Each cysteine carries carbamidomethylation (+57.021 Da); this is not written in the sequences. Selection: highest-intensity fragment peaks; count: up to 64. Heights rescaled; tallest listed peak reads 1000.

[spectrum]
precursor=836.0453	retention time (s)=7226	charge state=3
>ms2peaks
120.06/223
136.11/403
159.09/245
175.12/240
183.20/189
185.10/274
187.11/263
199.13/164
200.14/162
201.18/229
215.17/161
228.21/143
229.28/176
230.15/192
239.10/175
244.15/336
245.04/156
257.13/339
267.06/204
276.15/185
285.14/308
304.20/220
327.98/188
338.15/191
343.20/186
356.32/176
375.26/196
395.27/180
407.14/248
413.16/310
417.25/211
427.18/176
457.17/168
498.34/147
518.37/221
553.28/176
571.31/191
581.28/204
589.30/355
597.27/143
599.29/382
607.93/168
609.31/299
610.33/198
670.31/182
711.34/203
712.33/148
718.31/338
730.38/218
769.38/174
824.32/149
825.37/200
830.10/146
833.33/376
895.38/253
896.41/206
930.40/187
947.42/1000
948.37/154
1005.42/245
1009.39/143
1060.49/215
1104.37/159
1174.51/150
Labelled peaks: 159.09 is Imm-W; 175.12 is y1; 257.13 is a2; 285.14 is b2; 304.20 is y2; 338.15 is b3-H2O; 356.32 is b3; 395.27 is b4-H2O; 413.16 is b4; 417.25 is y3; 518.37 is y4; 571.31 is y5-H2O or a5; 581.28 is b5-H2O; 589.30 is y5; 599.29 is b5; 609.31 is b10++; 718.31 is y6; 730.38 is b6; 830.10 is parent-H2O+++; 833.33 is y7; 895.38 is b15++; 930.40 is y8-NH3; 947.42 is y8; 948.37 is y8 M+1; 1005.42 is b8; 1060.49 is y9; 1104.37 is b9; 1174.51 is y10
Best candidate: [Acetyl]-ELAGWMCDVLDNINDEATIER
P(correct): 75%
Alternatives: something unlisted 25%

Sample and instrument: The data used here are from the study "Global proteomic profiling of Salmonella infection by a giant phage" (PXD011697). The sample derives from Salmonella phage SPN3US. Recorded for this sample: material: cells; medium: M9CA medium with glucose. Protease for the digest: trypsin. Instrument: Orbitrap Fusion Lumos. Fragment tolerance: 0.5 m/z.